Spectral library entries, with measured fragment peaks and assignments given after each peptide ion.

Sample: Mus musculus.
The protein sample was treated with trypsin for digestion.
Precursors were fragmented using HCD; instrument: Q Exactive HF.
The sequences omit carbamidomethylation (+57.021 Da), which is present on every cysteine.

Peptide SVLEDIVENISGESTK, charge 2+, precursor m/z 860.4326
120.080 430
129.102 259 y1-H2O
130.086 248 y1-NH3
133.060 79
136.075 115
147.113 400 y1
155.081 74
159.113 195 a2
175.119 257
187.071 124
187.107 433 b2
197.128 72
201.123 86
207.554 52
213.086 114
215.102 88
215.138 112
221.129 52
227.102 88
230.113 999
243.134 210
245.077 71
258.107 287
260.196 105
261.086 51
284.122 74
298.140 71
300.154 103
304.957 191
340.966 55
358.162 248 LED internal
521.254 90 y5
526.247 68 b5-H2O
608.289 112 y6
835.401 58 y8
964.453 98 y9
1063.520 202 y10
1064.502 59
1077.515 78
1081.604 69
1148.563 67
1227.908 61
1291.618 90 y12
Posterior probability: 0.99

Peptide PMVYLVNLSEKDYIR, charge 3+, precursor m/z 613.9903
120.080 151
129.101 135
136.075 466 immonium Y
153.102 999
159.091 69
167.080 80
173.128 124 LS-CO internal
175.118 322 y1
183.148 45
184.107 45
185.164 120
187.142 66
200.139 68
201.105 827 a2
201.122 51 LS internal
203.120 113 MV-CO internal
212.102 266
214.117 78 VN internal
217.133 141
221.965 117
226.081 75
229.099 730 b2
231.116 187 MV internal
235.143 272 VY-CO internal
244.091 153
245.127 152
249.159 262 YL-CO internal
263.138 341 VY internal
272.159 40
277.153 279 YL internal
303.176 336
327.200 108 LVN internal
328.168 187 b3
358.210 103
376.220 184 VYL internal
394.174 136
451.264 270 y3
491.231 108 b4
555.272 42
566.292 125 y4
604.317 86 b5
607.330 43
618.827 101 y10 2+
642.310 88
675.374 91 y11 2+
694.390 157 y5
755.387 95
756.904 85 y12 2+
764.422 105
823.427 162 y6
850.455 129
851.456 281
860.419 106
868.470 94
910.460 536 y7
997.479 79
1015.539 68
1023.547 176 y8
1051.576 71
1120.556 124 y9-NH3
1137.583 450 y9
1219.623 43 y10-NH3
1236.661 242 y10
1349.732 79 y11
Posterior probability: 0.99